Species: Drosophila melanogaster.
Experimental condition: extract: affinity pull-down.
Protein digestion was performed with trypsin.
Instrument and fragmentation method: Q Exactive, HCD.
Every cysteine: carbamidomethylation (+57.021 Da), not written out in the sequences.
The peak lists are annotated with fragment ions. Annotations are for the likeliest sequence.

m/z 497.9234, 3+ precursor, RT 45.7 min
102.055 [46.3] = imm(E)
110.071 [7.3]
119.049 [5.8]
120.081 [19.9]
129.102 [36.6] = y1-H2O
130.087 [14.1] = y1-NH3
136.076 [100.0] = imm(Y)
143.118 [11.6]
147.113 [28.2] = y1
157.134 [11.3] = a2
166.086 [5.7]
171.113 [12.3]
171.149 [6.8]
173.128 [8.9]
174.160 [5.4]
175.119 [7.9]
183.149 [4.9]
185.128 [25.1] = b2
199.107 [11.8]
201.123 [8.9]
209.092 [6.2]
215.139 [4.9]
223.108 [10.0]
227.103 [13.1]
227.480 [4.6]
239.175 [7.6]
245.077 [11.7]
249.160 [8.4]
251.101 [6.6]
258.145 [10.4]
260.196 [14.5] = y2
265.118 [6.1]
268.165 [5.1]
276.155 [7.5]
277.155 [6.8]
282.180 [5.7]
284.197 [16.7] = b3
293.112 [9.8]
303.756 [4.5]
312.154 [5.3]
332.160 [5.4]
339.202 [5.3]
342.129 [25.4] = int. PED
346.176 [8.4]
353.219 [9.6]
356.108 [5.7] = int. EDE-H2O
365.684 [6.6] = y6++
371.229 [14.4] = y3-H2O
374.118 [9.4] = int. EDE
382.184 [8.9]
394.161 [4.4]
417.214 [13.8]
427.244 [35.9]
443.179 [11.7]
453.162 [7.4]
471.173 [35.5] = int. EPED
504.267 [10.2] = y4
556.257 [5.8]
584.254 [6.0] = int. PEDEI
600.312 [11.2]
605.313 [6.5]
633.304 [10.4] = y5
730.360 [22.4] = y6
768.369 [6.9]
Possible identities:
1. IAVVSYEPEDEIK: 0.99
Chemical formula: C67H106N14O24
Monoisotopic mass: 1490.7504 Da
Precursor mass error: -1.4 ppm
Bond coverage: 7 of 12
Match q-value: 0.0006
From protein: Glutathione S-transferase S1 (GstS1, P41043)
Taxon: Drosophila melanogaster
Neutral mass: 1490.748 Da
Order not fixed by the main ion series: I1-A2, V4-E7, D10-E11